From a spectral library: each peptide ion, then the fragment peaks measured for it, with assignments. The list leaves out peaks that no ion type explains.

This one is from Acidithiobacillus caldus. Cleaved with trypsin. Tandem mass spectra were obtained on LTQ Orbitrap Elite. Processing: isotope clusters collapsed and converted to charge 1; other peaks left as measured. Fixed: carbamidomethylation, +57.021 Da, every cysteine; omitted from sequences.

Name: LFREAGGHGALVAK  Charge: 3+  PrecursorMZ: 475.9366
251.165 : 9 (y5++)
317.230 : 5 (y3)
348.221 : 37 (y7++)
434.729 : 50 (b8++)
440.749 : 45 (y10++)
469.934 : 55 (precursor-H2O+++)
498.753 : 57 (b10++)
555.292 : 93 (b11++)
558.363 : 82 (y6)
604.836 : 100 (b12++)
640.352 : 94 (b13++)
731.397 : 38 (b7)
809.464 : 3 (y9)
868.432 : 4 (b8)
Certainty: almost certain